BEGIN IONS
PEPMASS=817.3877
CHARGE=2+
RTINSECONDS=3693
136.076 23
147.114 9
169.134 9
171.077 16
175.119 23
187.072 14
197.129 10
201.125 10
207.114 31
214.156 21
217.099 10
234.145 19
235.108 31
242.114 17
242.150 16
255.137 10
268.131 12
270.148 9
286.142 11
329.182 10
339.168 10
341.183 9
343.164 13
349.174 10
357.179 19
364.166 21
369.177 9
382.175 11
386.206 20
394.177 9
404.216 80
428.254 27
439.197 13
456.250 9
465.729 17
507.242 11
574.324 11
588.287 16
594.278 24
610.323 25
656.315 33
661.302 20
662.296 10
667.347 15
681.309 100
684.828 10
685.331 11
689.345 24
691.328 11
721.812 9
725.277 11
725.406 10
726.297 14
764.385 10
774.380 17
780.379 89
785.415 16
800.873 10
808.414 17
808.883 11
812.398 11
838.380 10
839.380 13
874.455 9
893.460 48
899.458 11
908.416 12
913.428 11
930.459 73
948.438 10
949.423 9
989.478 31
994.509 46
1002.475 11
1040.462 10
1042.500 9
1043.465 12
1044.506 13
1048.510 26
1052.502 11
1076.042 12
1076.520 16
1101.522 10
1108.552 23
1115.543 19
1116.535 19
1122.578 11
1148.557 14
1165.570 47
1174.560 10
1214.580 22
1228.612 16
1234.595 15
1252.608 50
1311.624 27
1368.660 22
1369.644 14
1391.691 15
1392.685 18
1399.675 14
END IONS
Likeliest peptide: FSFSGNTLVSSSADSK, confident
Modified residues: none; Chemical formula: C70H108N18O27; Calculated mass: 1632.7631 Da; Precursor error: -1.4 ppm; Share of listed intensity explained: 38%; Bonds covered: 14 of 15; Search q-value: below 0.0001
Peak labels: 147.114 [y1], 207.114 [a2], 217.099 [b2-H2O], 234.145 [y2], 235.108 [b2], 329.182 [internal NTL], 349.174 [y3], 364.166 [b3-H2O], 382.175 [b3], 386.206 [internal GNTL], 428.254 [internal NTLV], 507.242 [y5], 594.278 [y6], 681.309 [y7], 691.328 [y14-H2O^2+], 780.379 [y8], 808.883 [prec-NH3^2+], 893.460 [y9], 994.509 [y10], 1108.552 [y11], 1148.557 [y12-NH3], 1165.570 [y12], 1214.580 [b12], 1234.595 [y13-H2O], 1252.608 [y13], 1399.675 [y14]

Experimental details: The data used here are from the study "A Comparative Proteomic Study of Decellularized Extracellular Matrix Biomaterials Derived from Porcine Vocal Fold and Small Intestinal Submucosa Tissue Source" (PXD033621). Taxonomy: Sus scrofa. Recorded for this sample: material: vocal fold; treatment: decellularized. Peptides were produced with trypsin as the protease. MS/MS acquired on Orbitrap Fusion.